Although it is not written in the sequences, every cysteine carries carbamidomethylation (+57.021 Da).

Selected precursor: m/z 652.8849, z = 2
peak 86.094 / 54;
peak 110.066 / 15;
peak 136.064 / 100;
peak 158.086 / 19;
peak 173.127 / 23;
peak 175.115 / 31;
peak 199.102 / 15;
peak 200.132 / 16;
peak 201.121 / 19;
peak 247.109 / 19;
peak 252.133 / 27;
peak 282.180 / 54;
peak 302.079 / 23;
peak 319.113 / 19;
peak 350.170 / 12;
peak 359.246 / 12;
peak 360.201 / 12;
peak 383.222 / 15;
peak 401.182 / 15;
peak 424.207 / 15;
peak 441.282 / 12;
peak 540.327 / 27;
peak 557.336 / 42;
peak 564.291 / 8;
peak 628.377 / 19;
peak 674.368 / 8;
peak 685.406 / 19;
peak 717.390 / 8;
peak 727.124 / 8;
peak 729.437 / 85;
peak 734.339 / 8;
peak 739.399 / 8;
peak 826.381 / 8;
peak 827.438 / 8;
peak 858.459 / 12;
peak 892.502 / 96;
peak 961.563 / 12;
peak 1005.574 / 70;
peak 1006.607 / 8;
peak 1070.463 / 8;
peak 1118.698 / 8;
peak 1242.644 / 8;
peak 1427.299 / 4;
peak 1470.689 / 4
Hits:
1. VSILYTAPTAIR [99%]
Calculated mass: 1303.7500 Da; Matched intensity: 56%; Cleavages seen: 8 of 11; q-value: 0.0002; Precursor neutral mass: 1303.755 Da
Peak assignments: 175.115 (y1) | 359.246 (y3) | 557.336 (y5) | 628.377 (y6) | 729.437 (y7) | 892.502 (y8) | 1005.574 (y9) | 1118.698 (y10) | 158.086 (y1-NH3) | 540.327 (y5-NH3) | 282.180 (b3-H2O) | 827.438 (b8-H2O) | 173.127 (int SI-CO) | 201.121 (int SI) | 86.094 (imm(L/I))

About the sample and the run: Protein digestion was performed with trypsin.